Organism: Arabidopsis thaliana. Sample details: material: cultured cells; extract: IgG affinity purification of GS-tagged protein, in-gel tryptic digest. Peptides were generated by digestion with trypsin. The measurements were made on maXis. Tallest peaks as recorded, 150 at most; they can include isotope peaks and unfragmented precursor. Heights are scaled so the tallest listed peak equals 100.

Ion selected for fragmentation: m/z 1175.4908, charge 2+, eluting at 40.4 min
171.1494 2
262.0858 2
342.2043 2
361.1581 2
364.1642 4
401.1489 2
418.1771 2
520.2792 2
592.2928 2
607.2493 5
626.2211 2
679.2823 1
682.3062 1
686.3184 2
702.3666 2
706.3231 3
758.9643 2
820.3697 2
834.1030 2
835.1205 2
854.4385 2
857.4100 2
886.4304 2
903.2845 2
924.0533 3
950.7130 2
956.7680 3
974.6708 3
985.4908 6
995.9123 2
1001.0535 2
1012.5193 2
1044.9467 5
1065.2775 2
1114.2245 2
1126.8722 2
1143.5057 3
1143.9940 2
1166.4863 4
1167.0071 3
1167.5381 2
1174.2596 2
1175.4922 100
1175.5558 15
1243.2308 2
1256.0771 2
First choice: NM[+15.9949]VGPGQVDDELEDEVGGEC[+57.0215]GK [strong]
Elemental formula: C93H148N26O41S2; Calculated monoisotopic mass: 2348.9737 Da; Explained intensity: 60%; Cleavages seen: 6 of 21; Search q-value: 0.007; Measured neutral mass: 2348.967 Da; Residues the ladder does not order: N1-M2, P5-E15, G17-E19, C20-K22
Assignments:
mz,ion
262.0858,b2
361.1581,b3
364.1642,y3
401.1489,b4-NH3
418.1771,b4
607.2493,y6
682.3062,b7-H2O
706.3231,y7
1044.9467,y20++
1166.4863,precursor-H2O++
1175.4922,precursor++